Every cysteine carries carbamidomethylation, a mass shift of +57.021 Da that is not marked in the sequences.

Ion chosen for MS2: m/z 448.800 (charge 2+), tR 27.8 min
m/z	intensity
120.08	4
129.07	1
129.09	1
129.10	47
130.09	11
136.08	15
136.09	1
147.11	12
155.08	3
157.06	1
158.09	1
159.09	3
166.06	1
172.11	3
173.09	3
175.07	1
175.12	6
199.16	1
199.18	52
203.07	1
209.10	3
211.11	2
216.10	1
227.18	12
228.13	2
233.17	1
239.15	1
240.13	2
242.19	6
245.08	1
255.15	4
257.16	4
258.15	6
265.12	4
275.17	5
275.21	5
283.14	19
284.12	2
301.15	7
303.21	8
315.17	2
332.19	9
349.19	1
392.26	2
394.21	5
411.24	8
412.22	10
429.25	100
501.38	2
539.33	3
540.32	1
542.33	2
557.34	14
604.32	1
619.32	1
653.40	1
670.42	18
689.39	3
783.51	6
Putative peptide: IILKPGQK
Match confidence: high, 99%
Next best: nothing close
Formula: C42H77N11O10
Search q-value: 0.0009
Fragment annotation:
* 429.25 = y4
* 199.18 = a2
* 129.10 = y1-H2O
* 283.14 = int PGQ
* 670.42 = y6
* 557.34 = y5
* 227.18 = b2
* 147.11 = y1
* 130.09 = y1-NH3
* 412.22 = y4-NH3
* 332.19 = y3
* 411.24 = y4-H2O
* 258.15 = y2-NH3
* 783.51 = y7
* 242.19 = int LK
* 275.17 = y2
* 257.16 = y2-H2O
* 155.08 = int PG
* 315.17 = y3-NH3
* 392.26 = y7(2+)
* 653.40 = y6-NH3
* 540.32 = y5-NH3

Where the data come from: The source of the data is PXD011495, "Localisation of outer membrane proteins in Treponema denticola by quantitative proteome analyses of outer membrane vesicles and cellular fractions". Sample from Treponema denticola ATCC 35405. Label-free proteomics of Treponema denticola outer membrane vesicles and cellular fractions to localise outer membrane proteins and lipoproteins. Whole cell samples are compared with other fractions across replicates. Sample details: strain: ATCC 35405. The peptides come from proteins digested with trypsin. Tandem mass spectra were obtained on Q Exactive by means of HCD fragmentation.